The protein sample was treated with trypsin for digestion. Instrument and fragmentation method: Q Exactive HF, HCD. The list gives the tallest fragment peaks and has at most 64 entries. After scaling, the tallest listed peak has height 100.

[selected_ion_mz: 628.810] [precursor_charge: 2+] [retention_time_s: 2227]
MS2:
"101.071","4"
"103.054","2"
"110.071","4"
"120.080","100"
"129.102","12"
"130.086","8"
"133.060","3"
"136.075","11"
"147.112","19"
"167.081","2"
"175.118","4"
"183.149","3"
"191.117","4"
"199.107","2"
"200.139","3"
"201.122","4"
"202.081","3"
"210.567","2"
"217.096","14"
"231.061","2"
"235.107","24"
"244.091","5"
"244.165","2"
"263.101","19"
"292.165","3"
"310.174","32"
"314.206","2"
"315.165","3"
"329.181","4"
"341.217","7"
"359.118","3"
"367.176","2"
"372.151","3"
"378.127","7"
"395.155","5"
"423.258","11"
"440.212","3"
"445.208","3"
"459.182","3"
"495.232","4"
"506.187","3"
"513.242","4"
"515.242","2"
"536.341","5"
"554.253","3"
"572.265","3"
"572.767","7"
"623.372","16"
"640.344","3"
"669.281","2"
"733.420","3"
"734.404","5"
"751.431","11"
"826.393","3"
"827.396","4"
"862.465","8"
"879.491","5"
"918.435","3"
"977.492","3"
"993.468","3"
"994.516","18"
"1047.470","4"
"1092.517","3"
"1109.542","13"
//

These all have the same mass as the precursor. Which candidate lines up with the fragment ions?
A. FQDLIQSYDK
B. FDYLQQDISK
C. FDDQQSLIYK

C, peptide FDDQQSLIYK. The matched b and y ions number 2 for A, 4 for B and 12 for C.

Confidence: confident, 99%
Peak labels: 120.080 = imm F, 310.174 = y2, 235.107 = a2, 263.101 = b2, 147.112 = y1, 994.516 = y8, 623.372 = y5, 1109.542 = y9, 129.102 = y1-H2O, 423.258 = y3, 136.075 = imm Y, 751.431 = y6, 130.086 = y1-NH3, 862.465 = y7-NH3, 378.127 = b3, 244.091 = int DQ, 536.341 = y4, 734.404 = y6-NH3, 879.491 = y7, 101.071 = imm Q, 329.181 = int QSL, 201.122 = int SL, 292.165 = y2-H2O, 459.182 = int DQQS, 359.118 = int DDQ, 1092.517 = y9-NH3, 977.492 = y8-NH3, 372.151 = int DQQ, 506.187 = b4, 733.420 = y6-H2O, 231.061 = int DD, 314.206 = int SLI